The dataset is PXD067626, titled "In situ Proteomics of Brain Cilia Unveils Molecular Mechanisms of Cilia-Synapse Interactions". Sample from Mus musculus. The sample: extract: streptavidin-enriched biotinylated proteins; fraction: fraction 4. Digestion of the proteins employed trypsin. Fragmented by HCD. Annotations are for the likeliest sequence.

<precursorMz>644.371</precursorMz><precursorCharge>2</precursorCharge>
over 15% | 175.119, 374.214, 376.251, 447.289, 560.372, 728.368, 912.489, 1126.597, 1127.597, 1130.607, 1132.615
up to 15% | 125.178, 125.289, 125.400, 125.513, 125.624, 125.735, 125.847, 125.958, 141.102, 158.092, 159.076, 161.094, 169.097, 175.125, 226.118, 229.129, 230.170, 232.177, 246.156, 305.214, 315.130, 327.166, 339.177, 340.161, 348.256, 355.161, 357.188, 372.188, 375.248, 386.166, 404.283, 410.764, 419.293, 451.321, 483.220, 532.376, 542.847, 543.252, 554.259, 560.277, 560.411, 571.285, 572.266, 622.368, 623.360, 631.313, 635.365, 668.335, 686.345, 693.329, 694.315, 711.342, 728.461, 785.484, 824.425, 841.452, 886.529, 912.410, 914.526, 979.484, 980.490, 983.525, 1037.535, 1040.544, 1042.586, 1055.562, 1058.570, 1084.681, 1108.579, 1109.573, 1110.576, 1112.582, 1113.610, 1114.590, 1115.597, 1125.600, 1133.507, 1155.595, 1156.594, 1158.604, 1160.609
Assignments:
y1: 175.12
y2: 246.16
y3: 374.21
y5: 560.28
y6: 631.31
y7: 728.37
y8: 841.45
y9: 912.49
b1: 376.25
b2: 447.29
b3: 560.37
b5: 728.46
b6: 785.48
b7: 914.53
b8: 1042.59
y1-NH3: 158.09
y2-NH3: 229.13
y3-NH3: 357.19
y5-NH3: 543.25
y7-NH3: 711.34
y8-NH3: 824.43
a1: 348.26
a2: 419.29
a3: 532.38
a7: 886.53
precursor-H2O²⁺: 635.37
int. PA-CO: 141.10
int. PA: 169.10
int. PAG: 226.12
int. GEQ: 315.13
int. PAGE: 355.16
int. AGEQ: 386.17
int. PAGEQ: 483.22
int. PAGEQA: 554.26
cleaved tag: 305.21
Sequence: (+304.21)-AAIPAGEQAR
Estimated probability: 0.99
Mods: a TMTpro tag on the N-terminus | Chemical formula: C49[13C]7H95N15[15N]2O17 | Theoretical neutral mass: 1286.7267 Da | Explained intensity: 44% | Cleavages seen: 9 of 9 | Protein match: Mitochondrial dynamics protein MID51 (Mief1, Q8BGV8) | Position in protein: 147-156 | Organism: Mus musculus | Precursor neutral mass: 1286.727 Da